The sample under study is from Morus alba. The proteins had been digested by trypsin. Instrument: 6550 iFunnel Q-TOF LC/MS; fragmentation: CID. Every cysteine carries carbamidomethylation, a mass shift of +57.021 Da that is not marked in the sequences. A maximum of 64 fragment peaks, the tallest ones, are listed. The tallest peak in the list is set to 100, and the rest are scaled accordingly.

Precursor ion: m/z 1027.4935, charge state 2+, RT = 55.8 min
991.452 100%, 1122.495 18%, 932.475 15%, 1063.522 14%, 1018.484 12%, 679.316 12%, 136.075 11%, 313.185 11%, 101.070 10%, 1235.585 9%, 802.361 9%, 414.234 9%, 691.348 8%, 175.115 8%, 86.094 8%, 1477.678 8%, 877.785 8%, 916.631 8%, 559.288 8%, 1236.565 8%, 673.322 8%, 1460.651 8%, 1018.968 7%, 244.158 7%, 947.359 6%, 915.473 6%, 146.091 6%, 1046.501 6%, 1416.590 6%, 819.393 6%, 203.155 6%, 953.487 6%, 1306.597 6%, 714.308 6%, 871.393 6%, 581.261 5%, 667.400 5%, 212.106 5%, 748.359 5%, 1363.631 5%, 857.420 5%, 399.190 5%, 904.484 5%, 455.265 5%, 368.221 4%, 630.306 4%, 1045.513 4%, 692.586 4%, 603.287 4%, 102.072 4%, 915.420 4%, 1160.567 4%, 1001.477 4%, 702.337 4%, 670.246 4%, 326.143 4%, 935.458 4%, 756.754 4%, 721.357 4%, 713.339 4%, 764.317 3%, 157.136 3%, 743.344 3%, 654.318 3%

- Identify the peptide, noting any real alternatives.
  ALQTYNGALMPNTDQNFR (0.99)

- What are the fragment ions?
  y1 = 175.115 | y5 = 679.316 | y8 = 991.452 | y9 = 1122.495 | y10 = 1235.585 | y11 = 1306.597 | y12 = 1363.631 | y13 = 1477.678 | y15(2+) = 871.393 | b3 = 313.185 | b4 = 414.234 | b6 = 691.348 | b7 = 748.359 | b8 = 819.393 | b9 = 932.475 | b10 = 1063.522 | b11 = 1160.567 | y13-17 = 1460.651 | b5-18 = 559.288 | b6-18 = 673.322 | b8-17 = 802.361 | b10-18 = 1045.513 | b10-17 = 1046.501 | a2 = 157.136 | a9 = 904.484 | precursor-18(2+) = 1018.484 | precursor-17(2+) = 1018.968 | imm L/I = 86.094 | imm Q = 101.070 | imm Y = 136.075

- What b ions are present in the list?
  b3, b4, b6, b7, b8, b9, b10 and b11.

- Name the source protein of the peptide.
  Polyadenylate-binding protein RBP45 (L484_017833, W9QQ20, Morus notabilis), residues 130 to 147.

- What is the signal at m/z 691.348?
  The peak at m/z 691.348 comes from b6, that is, the first 6 residues (ALQTYN), charge 1+.

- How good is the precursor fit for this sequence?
  From the calculated m/z, 1027.4916, an error of +1.8 ppm follows.